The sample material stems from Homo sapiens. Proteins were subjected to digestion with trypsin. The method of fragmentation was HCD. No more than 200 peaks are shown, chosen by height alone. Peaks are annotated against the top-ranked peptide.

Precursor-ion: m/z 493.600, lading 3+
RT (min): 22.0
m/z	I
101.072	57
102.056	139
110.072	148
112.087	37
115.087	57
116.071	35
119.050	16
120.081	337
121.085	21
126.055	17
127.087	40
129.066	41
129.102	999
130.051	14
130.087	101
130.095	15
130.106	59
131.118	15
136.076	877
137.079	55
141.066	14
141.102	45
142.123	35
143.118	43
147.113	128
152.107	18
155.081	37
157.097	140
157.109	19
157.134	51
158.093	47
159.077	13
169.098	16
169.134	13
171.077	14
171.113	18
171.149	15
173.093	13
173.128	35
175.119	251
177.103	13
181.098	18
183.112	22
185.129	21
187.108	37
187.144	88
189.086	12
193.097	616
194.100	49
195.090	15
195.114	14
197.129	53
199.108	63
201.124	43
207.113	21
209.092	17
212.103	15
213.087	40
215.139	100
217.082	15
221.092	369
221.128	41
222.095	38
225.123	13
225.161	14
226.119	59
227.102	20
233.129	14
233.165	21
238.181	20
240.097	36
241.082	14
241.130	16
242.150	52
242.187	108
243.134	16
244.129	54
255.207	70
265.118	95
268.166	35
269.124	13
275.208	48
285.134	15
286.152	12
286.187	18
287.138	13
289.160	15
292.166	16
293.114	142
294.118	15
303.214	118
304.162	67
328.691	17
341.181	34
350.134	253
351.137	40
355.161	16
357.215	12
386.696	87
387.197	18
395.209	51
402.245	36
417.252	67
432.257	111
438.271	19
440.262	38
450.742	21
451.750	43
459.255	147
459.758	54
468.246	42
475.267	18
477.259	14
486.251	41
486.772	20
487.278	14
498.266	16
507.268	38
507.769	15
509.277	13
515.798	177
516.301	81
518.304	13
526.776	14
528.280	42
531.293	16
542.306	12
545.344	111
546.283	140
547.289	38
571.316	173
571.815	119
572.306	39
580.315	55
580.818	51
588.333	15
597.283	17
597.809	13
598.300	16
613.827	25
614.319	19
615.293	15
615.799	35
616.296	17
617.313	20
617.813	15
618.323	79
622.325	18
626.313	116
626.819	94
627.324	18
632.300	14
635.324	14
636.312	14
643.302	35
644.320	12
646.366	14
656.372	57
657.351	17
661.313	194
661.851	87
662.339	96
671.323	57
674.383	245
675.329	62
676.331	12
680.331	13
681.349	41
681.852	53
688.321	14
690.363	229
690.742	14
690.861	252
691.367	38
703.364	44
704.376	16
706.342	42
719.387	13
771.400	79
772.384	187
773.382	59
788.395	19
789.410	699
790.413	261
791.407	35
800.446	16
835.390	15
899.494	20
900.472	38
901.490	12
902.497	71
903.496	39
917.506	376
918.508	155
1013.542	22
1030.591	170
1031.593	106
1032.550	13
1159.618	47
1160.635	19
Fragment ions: 147.11 y1, 303.21 y2, 432.26 y3, 545.34 y4, 674.38 y5, 789.41 y6, 395.21 y6 2+, 917.51 y7, 459.26 y7 2+, 1030.59 y8, 515.80 y8 2+, 580.32 y9 2+, 661.85 y10 2+, 690.36 y11 2+, 157.10 b2, 130.09 y1-NH3, 286.19 y2-NH3, 656.37 y5-H2O, 657.35 y5-NH3, 328.69 y5-H2O 2+, 771.40 y6-H2O, 772.38 y6-NH3, 386.70 y6-NH3 2+, 899.49 y7-H2O, 900.47 y7-NH3, 450.74 y7-NH3 2+, 571.32 y9-H2O 2+, 681.85 y11-NH3 2+, 129.10 a2, 292.17 a3, 193.10 int. GY-CO, 215.14 int. EL-CO, 221.09 int. GY, 225.12 int. EL-H2O, 242.19 int. LK, 243.13 int. EL, 244.13 int. KD, 265.12 int. YE-CO, 286.15 int. ER, 293.11 int. YE, 350.13 int. GYE, 357.22 int. LKD, 528.28 int. EIER, 102.06 imm(E), 112.09 imm(R-NH3), 136.08 imm(Y), 137.08 imm(Y) M+1, 194.10 int. GY-CO M+1, 222.10 int. GY M+1, 294.12 int. YE M+1, 351.14 int. GYE M+1, 387.20 y6-NH3 2+ M+1, 459.76 y7 2+ M+1, 516.30 y8 2+ M+1, 571.82 y9-H2O 2+ M+1, 580.82 y9 2+ M+1, 690.86 y11 2+ M+1, 691.37 y11 2+ M+2, 773.38 y6-NH3 M+1, 790.41 y6 M+1, 918.51 y7 M+1, 1031.59 y8 M+1
Potential peptides: {"VGYELKDEIERK": "near certain"}
Modifications: none
Bonds covered: 11 of 11
Stretches of unproven order: none